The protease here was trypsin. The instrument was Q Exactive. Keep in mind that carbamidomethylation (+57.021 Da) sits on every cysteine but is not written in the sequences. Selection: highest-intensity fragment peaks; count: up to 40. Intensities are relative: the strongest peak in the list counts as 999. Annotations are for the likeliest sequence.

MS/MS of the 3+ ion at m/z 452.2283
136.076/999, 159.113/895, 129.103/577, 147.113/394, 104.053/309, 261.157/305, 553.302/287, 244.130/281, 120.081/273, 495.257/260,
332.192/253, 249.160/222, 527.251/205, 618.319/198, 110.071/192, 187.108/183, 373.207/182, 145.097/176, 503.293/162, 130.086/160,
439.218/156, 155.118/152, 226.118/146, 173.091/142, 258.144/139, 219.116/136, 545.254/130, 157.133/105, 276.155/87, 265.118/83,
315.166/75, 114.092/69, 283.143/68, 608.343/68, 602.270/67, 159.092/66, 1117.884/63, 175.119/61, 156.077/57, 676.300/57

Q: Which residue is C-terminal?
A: Lysine, i.e. K.

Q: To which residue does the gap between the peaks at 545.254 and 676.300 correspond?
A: The residue matching the gap of 131.046 is methionine (M), residue mass 131.040.

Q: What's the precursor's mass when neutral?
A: 1353.663 Da, which is the difference m/z − 1.00728 multiplied by 3.

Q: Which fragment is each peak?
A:
y1 +K: 147.113
y2 +N: 261.157
y3 +A: 332.192
y4 +Y: 495.257
y5 +L: 608.343
b2 +KD: 244.130
b3++ +T: 173.091
b5 +EA: 545.254
b6 +M: 676.300
y1-H2O: 129.103
y1-NH3: 130.086
y3-NH3: 315.166
b2-H2O: 226.118
b5-H2O: 527.251
immonium M: 104.053
immonium Y: 136.076

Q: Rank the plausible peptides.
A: KDTEAMALYANK (prob. 99%)

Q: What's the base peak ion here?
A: At m/z 136.076 the ion is immonium Y, which denotes the immonium ion of tyrosine.